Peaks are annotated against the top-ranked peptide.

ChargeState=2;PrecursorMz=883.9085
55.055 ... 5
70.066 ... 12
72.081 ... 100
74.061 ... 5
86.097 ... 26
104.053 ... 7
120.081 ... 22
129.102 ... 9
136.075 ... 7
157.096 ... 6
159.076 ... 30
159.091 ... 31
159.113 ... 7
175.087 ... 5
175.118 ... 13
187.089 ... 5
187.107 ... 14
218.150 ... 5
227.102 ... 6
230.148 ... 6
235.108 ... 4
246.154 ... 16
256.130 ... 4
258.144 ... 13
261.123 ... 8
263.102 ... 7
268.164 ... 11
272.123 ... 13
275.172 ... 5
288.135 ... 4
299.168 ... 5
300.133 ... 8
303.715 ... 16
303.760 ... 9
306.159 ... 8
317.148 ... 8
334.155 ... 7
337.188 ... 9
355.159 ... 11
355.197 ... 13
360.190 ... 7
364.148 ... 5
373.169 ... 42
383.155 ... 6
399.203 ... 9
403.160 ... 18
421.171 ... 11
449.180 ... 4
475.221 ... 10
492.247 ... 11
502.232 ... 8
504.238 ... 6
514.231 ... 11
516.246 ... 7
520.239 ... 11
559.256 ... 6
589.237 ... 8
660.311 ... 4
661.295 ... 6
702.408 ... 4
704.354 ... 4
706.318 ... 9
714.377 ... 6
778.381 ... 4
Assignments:
175.118 → y(1) +R
246.154 → y(2) +A
504.238 → y(4) +EE
704.354 → y(6) +TV
159.076 → b(2) +TG
258.144 → b(3) +V
373.169 → b(4) +D
520.239 → b(5) +F
706.318 → b(6) +W
355.159 → b(4)-H2O
502.232 → b(5)-H2O
74.061 → a(1)
230.148 → a(3)
492.247 → a(5)
129.102 → internal GV-CO
157.096 → internal GV
227.102 → internal PE
235.108 → internal DF-CO
263.102 → internal DF
272.123 → internal GVD
306.159 → internal FW-CO
334.155 → internal FW
449.180 → internal DFW
70.066 → imm. P
72.081 → imm. V
104.053 → imm. M
120.081 → imm. F
159.091 → imm. W
Best match: TGVDFWPEMTVEEAR - 0.99
Mods: none | Chemical formula: C78H115N19O26S | Theoretical neutral mass: 1765.7981 Da | Error: +2.4 ppm | Share of listed intensity explained: 59% | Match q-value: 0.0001 | Protein: Lysine--tRNA ligase (lysS, A0ABN9YSJ0) | Location: 329-343 | Protein's organism: Fructobacillus tropaeoli | Observed mass: 1765.802 Da

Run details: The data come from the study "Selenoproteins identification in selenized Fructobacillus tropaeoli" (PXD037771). The sample was obtained from Fructobacillus tropaeoli. Recorded for this sample: strain: CRL 2034; material: cell-free extract; medium: MRSf; time: 24 h growth; extract: size-exclusion chromatography selenium peak fraction, trypsin digest. Proteins were digested with trypsin. The mass spectrometer used was Q Exactive HF, with HCD as the fragmentation method.